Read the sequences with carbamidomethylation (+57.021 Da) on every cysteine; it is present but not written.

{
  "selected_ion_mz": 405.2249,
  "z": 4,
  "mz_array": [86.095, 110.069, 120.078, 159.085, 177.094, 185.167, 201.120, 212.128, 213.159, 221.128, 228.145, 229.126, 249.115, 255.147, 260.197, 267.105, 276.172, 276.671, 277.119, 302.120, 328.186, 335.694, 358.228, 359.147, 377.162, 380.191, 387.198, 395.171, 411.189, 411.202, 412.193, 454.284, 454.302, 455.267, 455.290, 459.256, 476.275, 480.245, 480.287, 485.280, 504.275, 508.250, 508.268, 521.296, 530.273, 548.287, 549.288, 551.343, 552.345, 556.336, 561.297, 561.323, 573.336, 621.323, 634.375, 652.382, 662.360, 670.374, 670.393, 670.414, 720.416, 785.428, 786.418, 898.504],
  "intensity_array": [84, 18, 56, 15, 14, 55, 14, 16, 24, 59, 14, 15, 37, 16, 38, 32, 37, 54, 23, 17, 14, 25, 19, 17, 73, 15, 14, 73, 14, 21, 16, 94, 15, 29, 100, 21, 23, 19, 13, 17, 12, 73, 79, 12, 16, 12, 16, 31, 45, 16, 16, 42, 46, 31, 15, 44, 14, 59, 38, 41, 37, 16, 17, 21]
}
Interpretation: HEQILVLDPPTDLK [90%]
Molecular formula: C73H120N18O23; Neutral mass: 1616.870 Da
Peak labels: 260.197 y2, 476.275 y4, 670.374 y6, 335.694 y6^2, 898.504 y8, 267.105 b2, 395.171 b3, 508.250 b4, 621.323 b5, 720.416 b6, 377.162 b3-H2O, 328.186 int. VLD, 411.189 int. DPPT, 454.302 int. QILV, 86.095 immonium L/I, 110.069 immonium H

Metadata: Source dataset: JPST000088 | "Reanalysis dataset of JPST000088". Material from Homo sapiens was analysed. Digestion enzyme: trypsin. Data were collected on TripleTOF 5600.